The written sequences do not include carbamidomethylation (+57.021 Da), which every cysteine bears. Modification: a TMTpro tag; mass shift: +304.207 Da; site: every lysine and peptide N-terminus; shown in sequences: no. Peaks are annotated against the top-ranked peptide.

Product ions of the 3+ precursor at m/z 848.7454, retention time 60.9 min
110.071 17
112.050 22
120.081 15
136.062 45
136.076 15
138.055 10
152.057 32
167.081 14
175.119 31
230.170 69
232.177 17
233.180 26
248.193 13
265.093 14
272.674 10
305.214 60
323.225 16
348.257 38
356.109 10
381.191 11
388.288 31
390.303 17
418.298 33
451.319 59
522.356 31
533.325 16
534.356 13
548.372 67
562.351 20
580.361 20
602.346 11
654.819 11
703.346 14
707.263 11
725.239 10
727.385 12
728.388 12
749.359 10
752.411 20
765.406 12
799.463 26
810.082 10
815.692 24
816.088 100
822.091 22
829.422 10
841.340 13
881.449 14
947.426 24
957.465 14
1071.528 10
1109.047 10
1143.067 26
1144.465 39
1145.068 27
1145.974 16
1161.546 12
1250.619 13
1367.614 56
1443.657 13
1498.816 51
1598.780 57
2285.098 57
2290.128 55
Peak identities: 816.088: p-H3PO4^3, 305.214: intact tag, 451.319: y1, 418.298: b1, 947.426: b6-H3PO4, 580.361: y2, 562.351: y2-H2O, 752.411: y4, 390.303: a1, 533.325: b2, 957.465: y12-H3PO4^2, 881.449: y5, 602.346: b3-H3PO4
Assignment: IDS[Phospho]DDDGEKEGDEK
Match probability: 99%
Modified residues: phosphorylation on S3; Chemical formula: C84[13C]21H170N19[15N]6O44P; Calculated mass: 2543.2098 Da; Precursor error: +1.8 ppm; Matched intensity: 25%; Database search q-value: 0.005; Protein: Protein IWS1 homolog (Iws1, Q3SWT4); Residues: 319-332

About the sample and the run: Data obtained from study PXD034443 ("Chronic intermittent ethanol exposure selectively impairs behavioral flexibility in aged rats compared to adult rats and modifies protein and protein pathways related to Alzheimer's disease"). The specimen is from Rattus norvegicus. Conditions of this sample: material: hippocampus; time: aged (70 weeks old at start); extract: phosphopeptide enrichment; tmt mix: ethanol gavage and water gavage rats; fraction: 11. The proteins had been digested by trypsin. MS used: Q Exactive HF.